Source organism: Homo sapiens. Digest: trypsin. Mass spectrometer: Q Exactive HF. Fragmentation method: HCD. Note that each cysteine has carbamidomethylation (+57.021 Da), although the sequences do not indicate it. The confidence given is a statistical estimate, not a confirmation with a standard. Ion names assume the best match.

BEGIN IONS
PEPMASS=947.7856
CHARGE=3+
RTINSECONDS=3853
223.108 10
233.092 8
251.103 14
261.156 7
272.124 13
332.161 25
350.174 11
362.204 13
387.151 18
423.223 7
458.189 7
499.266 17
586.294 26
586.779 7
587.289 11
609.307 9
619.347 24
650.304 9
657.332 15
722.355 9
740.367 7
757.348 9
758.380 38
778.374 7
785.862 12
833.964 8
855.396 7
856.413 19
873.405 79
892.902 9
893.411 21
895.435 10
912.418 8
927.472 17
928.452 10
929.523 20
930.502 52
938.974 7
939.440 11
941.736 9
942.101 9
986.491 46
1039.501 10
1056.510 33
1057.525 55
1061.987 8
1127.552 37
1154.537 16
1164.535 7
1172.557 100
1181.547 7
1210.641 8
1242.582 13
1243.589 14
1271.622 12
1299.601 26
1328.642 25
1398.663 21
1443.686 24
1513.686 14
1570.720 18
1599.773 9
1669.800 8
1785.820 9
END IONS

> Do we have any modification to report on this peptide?
Yes, record deamidation on N11.

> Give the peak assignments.
y2 261.156
y3 362.204
y4 499.266
y5 586.294
y6 657.332
y7 758.380
y8 873.405
y9 986.491
y10 1057.525
y11 1172.557
y11 2+ 586.779
y12 1271.622
y13 1328.642
y14 1443.686
y16 1599.773
y18 1785.820
y18 2+ 893.411
y21 2+ 1061.987
b2 251.103
b3 350.174
b8 927.472
b9 1056.510
b10 1127.552
b11 1242.582
b12 1299.601
b12 2+ 650.304
b13 1398.663
b14 1513.686
b14 2+ 757.348
b15 1570.720
b15 2+ 785.862
b16 1669.800
b17 2+ 892.902
y7-H2O 740.367
y8-H2O 855.396
y11-H2O 1154.537
y23-NH3 2+ 1181.547
b2-H2O 233.092
b3-H2O 332.161
b9-NH3 1039.501
a2 223.108
precursor-NH3 3+ 942.101
internal AEA 272.124
internal AEAN(deam) 387.151
b11 13C 1243.589

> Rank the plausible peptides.
YSVLQQHAEAN(deam)GVDGVDALDTASHTNK (prob. 0.98)

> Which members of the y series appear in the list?
y2, y3, y4, y5, y6, y7, y8, y9, y10, y11, y12, y13, y14, y16, y18 and y21.